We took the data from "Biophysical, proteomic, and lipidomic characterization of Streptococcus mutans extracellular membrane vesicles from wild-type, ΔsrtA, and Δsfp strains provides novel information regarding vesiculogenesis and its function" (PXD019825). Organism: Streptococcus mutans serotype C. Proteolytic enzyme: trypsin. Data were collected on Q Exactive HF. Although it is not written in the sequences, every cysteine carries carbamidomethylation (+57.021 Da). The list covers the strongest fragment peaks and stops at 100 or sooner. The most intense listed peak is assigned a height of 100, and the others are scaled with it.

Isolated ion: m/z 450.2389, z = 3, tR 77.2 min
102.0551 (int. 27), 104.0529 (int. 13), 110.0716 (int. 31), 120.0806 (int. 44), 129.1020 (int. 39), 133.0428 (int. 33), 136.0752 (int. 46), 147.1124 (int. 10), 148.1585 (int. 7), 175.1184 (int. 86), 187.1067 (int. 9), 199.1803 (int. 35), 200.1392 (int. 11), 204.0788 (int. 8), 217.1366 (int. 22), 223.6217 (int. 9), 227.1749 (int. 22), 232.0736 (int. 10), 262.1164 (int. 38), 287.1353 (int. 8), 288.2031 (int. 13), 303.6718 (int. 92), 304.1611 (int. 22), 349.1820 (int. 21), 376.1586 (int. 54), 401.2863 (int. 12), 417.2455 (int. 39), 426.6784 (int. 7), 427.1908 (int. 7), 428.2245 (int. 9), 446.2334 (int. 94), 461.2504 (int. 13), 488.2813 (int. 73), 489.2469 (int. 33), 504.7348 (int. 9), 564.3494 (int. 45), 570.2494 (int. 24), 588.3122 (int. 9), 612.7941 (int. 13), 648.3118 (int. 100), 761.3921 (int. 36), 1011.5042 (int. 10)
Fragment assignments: 175.1184 (y1) | 304.1611 (y2) | 417.2455 (y3) | 488.2813 (y4) | 648.3118 (y5) | 761.3921 (y6) | 262.1164 (b2) | 376.1586 (b3) | 489.2469 (b4) | 588.3122 (b5) | 287.1353 (y2-NH3) | 461.2504 (a4) | 204.0788 (int(CA-CO)) | 232.0736 (int(CA)) | 102.0551 (Imm-E) | 120.0806 (Imm-F) | 133.0428 (Imm-C(cam))
Likeliest peptide: FNNIVICAIER
Match probability: 0.99
PTMs: only the fixed ones
Elemental formula: C59H97N17O17S
Error: -1.5 ppm
Matched intensity: 51%
From protein: Trk system potassium uptake protein TrkA (trkA, A0AAX1K2F9)
Taxon: Streptococcus mutans
Precursor neutral mass: 1347.695 Da
Residues whose order the peaks leave open: F1-N2